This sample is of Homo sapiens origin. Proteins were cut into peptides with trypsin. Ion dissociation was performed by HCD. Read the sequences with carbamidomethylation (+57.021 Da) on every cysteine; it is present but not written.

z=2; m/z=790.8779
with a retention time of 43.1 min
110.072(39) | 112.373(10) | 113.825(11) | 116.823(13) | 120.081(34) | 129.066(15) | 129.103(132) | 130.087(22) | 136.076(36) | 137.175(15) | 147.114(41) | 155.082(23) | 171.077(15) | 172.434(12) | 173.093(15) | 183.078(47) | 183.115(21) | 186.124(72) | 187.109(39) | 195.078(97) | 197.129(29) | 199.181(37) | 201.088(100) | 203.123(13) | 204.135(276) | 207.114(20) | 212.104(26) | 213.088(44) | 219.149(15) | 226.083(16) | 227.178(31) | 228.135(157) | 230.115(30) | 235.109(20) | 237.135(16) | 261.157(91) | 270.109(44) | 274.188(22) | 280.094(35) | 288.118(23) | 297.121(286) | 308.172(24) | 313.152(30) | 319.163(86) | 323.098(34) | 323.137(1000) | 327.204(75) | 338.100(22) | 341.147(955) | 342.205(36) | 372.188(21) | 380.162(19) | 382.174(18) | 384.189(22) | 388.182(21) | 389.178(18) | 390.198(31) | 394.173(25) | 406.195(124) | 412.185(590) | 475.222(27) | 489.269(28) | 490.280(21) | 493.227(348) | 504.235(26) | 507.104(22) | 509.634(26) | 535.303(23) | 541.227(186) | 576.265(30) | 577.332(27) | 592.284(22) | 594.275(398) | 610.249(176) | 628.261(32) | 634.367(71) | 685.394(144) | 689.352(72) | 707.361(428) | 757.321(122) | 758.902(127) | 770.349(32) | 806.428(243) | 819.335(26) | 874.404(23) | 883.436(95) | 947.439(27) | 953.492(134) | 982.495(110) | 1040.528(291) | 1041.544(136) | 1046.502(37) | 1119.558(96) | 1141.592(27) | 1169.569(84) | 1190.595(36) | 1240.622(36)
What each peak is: b3-H2O+ at 323.137, b3+ at 341.147, b4+ at 412.185, y7+ at 707.361, y6+ at 594.275, y5+ at 493.227, y10+ at 1040.528, y2+ at 204.135, y8+ at 806.428, b5+ at 541.227, b6-H2O+ at 610.249, y9+ at 953.492, y1-H2O+ at 129.103, y4+ at 406.195, b7-H2O+ at 757.321, int. AE at 201.088, b2-H2O+ at 195.078, y3+ at 319.163, y11+ at 1169.569, y7-H2O+ at 689.352, y2-H2O+ at 186.124, int. AE-H2O at 183.078, int. AES-H2O at 270.109, b2+ at 213.088, y1+ at 147.114, y2-NH3+ at 187.109, y12+ at 1240.622, Imm-F at 120.081, b6+ at 628.261, y6-H2O+ at 576.265, int. TQ at 230.115, a3+ at 313.152, int. TQ-H2O at 212.104, b4-H2O+ at 394.173, b8+ at 874.404, int. AES at 288.118, y1-NH3+ at 130.087, a4+ at 384.189, y4-H2O+ at 388.182, int. SF at 235.109, int. SF-CO at 207.114, int. AE-CO at 173.093
Best hit: (pyro)-QTQAESFVLTSSDGK
Match probability: 99%
PTMs: cyclisation to pyroglutamate on the N-terminus | Calculated mass: 1579.7366 Da | Error: +2.9 ppm | Bond coverage: 13 of 14 | Protein's organism: Homo sapiens | Residues whose order the peaks leave open: Q1-T2